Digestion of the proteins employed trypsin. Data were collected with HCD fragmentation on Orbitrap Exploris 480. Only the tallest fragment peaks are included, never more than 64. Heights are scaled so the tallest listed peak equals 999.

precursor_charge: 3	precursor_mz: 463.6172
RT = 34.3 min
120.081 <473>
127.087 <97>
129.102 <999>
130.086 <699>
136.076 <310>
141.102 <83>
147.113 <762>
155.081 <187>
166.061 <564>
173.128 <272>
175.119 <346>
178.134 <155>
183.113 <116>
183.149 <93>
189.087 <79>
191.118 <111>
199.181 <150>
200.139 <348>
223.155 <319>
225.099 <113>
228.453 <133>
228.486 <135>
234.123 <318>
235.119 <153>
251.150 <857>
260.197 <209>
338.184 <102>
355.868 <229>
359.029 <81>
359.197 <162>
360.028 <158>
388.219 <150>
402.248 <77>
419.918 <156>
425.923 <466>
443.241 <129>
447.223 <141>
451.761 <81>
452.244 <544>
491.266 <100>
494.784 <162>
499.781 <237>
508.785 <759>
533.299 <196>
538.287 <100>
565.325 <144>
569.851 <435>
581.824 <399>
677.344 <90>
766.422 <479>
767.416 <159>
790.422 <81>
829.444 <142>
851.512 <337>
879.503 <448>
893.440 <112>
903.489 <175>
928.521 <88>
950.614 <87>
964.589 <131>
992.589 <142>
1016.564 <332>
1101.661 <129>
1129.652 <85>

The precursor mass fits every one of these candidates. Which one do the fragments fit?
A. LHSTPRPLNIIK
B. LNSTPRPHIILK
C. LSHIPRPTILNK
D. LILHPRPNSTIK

A. b and y ions with a match: 11 for A, 9 for B, 3 for C and 4 for D.

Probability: 99%
Identified fragments:
147.113	y1 +K
260.197	y2 +I
950.614	y8
569.851	y10^2 +ST
425.923	y11^3 +H
251.150	b2 +LH
338.184	b3 +S
451.761	b8^2
1016.564	b9 +N
508.785	b9^2
1129.652	b10 +I
565.325	b10^2
129.102	y1-H2O
130.086	y1-NH3
499.781	b9-H2O^2
223.155	a2